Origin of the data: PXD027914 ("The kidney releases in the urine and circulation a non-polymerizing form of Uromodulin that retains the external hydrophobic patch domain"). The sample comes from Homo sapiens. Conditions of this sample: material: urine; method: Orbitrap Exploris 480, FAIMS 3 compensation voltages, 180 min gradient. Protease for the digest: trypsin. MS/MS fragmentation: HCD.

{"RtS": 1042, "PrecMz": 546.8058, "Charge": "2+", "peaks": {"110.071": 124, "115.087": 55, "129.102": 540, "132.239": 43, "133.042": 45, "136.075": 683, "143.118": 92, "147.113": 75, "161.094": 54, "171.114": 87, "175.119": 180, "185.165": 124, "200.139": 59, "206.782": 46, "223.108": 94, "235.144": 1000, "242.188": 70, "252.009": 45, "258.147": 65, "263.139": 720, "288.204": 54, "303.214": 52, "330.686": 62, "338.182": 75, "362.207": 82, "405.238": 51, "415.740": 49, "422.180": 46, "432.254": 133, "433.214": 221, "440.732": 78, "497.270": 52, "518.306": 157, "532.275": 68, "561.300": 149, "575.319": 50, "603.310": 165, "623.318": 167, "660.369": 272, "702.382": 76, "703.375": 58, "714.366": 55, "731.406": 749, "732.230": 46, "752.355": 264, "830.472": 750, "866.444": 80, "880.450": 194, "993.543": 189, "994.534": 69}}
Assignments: 147.113 [y1], 303.214 [y2], 432.254 [y3], 561.300 [y4], 660.369 [y5], 330.686 [y5^2], 731.406 [y6], 830.472 [y7], 415.740 [y7^2], 993.543 [y8], 497.270 [y8^2], 263.139 [b2], 362.207 [b3], 129.102 [y1-H2O], 235.144 [a2], 143.118 [int. VA-CO], 171.114 [int. VA], 136.075 [immonium Y]
Candidate: VYVAVEERK
Confidence: 0.99
Also possible: nothing close
Modifications: none
Molecular formula: C49H81N13O15
Mass error: -0.4 ppm
Intensity explained: 66%
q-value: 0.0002
Protein: Polymeric immunoglobulin receptor (PIGR, P01833)
Protein's organism: Homo sapiens
Precursor neutral mass: 1091.597 Da
Cleavage: one end was not made by the enzyme
Stretches of unproven order: none